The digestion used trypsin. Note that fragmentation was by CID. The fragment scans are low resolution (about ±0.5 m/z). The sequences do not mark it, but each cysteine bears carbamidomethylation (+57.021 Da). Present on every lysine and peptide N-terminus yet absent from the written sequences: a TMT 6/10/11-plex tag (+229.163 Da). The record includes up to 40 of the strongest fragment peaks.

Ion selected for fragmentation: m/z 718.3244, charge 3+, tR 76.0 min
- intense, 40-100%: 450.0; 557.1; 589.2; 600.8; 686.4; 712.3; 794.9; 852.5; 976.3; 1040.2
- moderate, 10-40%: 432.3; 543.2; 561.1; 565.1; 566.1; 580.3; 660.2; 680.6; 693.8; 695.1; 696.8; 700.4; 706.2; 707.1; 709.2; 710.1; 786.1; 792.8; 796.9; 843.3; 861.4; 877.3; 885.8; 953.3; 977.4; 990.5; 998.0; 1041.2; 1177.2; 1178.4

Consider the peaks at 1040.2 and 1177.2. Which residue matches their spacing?
Here the gap is 137.0, a match for histidine (H) with its residue mass of 137.1.

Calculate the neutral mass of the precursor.
(m/z − 1.00728) × 3 = 2151.951 Da.

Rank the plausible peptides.
1. SDEVGCVHSCLDDQFR (prob. 99%)

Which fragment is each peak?
450.0 -> y3+ +QFR | 565.1 -> y4+ +D | 953.3 -> y7+ +CLD | 1040.2 -> y8+ +S | 1177.2 -> y9+ +H | 589.2 -> y9++ | 796.9 -> y13++ | 861.4 -> y14++ +E | 561.1 -> b3+ +SDE | 660.2 -> b4+ +V | 877.3 -> b6+ +GC | 976.3 -> b7+ +V | 557.1 -> b8++ +H | 600.8 -> b9++ +S | 680.6 -> b10++ +C | 794.9 -> b12++ +LD | 852.5 -> b13++ +D | 580.3 -> y9-H2O++ | 543.2 -> b3-H2O+ | 843.3 -> b13-H2O++ | 432.3 -> b2+ or y3-H2O+ | 712.3 -> p-H2O+++ | 566.1 -> y4+ isotope | 977.4 -> b7+ isotope | 1041.2 -> y8+ isotope | 1178.4 -> y9+ isotope